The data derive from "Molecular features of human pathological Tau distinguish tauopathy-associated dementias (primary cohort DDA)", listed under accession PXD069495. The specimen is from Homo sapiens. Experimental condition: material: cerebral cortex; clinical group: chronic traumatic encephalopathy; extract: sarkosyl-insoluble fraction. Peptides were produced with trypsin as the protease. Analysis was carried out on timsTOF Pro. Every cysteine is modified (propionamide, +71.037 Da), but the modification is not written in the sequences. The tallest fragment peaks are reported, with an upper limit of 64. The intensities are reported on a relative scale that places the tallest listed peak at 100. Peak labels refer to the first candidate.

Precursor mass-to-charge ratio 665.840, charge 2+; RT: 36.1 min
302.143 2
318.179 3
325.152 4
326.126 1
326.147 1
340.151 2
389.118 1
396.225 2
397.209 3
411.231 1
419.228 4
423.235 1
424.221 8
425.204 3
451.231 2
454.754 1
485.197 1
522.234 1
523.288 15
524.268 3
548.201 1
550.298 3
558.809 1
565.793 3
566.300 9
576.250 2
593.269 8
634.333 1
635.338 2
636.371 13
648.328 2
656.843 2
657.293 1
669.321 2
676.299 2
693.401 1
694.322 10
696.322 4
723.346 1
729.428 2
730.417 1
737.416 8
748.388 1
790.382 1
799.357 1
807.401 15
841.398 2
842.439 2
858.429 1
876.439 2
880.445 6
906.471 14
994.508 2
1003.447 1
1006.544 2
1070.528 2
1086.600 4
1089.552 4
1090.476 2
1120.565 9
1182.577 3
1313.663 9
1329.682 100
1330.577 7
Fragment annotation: 318.179 y3, 419.228 y4, 593.269 y5, 694.322 y6, 807.401 y7, 906.471 y8, 1120.565 y10, 425.204 b4, 524.268 b5, 1070.528 b10, 576.250 y5-NH3, 676.299 y6-H2O, 790.382 y7-NH3, 397.209 a4, 656.843 parent-H2O^2
Leading candidate: [Gln->pyro-Glu]-QVDVVITCTGNK (confidence 99%)
Modified residues: cyclisation to pyroglutamate on the N-terminus
Molecular formula: C56H95N15O20S
Calculated monoisotopic mass: 1329.6599 Da
Backbone bonds with an ion: 8 of 11
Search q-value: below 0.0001
Organism: Homo sapiens
Measured neutral mass: 1329.665 Da
Order not shown by the fragments: Q1-V2, D3-V4, N11-K12